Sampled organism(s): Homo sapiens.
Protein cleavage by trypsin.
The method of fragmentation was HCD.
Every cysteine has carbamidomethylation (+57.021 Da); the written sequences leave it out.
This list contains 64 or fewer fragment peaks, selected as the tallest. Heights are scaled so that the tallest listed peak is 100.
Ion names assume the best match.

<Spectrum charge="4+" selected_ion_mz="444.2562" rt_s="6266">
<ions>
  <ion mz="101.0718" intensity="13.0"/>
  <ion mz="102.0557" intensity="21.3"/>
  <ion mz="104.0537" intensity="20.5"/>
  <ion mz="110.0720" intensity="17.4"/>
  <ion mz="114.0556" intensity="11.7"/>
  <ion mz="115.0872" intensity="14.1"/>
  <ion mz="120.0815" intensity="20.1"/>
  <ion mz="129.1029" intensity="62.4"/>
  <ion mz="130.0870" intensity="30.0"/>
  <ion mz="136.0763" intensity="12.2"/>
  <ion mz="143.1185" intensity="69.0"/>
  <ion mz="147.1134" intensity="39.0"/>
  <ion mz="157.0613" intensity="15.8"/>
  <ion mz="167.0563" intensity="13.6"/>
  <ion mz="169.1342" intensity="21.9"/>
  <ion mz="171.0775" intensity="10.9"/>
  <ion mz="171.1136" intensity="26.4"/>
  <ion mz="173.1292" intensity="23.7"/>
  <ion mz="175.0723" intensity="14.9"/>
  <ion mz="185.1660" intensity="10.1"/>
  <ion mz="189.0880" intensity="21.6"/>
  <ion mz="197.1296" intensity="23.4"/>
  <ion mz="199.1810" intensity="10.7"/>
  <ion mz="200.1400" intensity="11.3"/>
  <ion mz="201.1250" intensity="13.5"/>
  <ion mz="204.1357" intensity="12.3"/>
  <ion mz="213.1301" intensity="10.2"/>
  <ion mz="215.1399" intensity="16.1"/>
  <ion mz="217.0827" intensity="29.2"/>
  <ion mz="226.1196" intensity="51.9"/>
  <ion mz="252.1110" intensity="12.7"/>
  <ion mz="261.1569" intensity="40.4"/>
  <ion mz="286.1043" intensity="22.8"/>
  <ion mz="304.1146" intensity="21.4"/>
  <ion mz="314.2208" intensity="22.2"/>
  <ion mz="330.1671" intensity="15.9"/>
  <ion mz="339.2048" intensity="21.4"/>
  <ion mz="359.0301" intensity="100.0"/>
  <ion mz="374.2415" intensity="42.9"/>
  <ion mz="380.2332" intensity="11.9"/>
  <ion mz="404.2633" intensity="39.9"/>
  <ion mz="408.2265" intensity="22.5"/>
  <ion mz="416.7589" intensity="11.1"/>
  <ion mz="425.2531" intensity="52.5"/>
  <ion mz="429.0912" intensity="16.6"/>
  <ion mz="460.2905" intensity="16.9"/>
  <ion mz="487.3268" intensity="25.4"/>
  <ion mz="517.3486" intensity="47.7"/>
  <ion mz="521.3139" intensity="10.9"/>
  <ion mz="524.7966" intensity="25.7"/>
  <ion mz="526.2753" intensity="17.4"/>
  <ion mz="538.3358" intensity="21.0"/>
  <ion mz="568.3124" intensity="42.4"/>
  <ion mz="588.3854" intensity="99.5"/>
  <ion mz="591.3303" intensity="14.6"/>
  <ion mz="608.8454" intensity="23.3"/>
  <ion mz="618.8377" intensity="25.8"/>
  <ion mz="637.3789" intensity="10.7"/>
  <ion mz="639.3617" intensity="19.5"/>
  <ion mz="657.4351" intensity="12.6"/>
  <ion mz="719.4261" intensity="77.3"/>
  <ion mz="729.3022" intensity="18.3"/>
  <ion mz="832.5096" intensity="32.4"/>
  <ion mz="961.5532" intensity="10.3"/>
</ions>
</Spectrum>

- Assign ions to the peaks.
  147.1134 -> y1 +K; 404.2633 -> y3 +TR; 517.3486 -> y4 +I; 588.3854 -> y5 +A; 719.4261 -> y6 +M; 832.5096 -> y7 +L; 416.7589 -> y7^2; 961.5532 -> y8 +E; 524.7966 -> y9^2 +S; 568.3124 -> y10^2 +S; 618.8377 -> y11^2 +T; 200.1400 -> b2 +KA; 425.2531 -> b4 +PQ; 213.1301 -> b4^2; 538.3358 -> b5 +L; 129.1029 -> y1-H2O; 130.0870 -> y1-NH3; 408.2265 -> b4-NH3; 521.3139 -> b5-NH3; 261.1569 -> b5-NH3^2; 157.0613 -> int(SS-H2O); 171.0775 -> int(TS-H2O); 175.0723 -> int(SS); 189.0880 -> int(TS); 197.1296 -> int(LT-H2O); 215.1399 -> int(LT); 217.0827 -> int(SE); 226.1196 -> int(PQ); 286.1043 -> int(SSE-H2O); 304.1146 -> int(SSE); 330.1671 -> int(SEL); 339.2048 -> int(PQL); 101.0718 -> immonium Q; 102.0557 -> immonium E; 104.0537 -> immonium M

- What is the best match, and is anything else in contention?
  KAPQLTSSELMAITRK
Confidence: 99%

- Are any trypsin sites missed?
  2, on the C-terminal side of K1 and R15.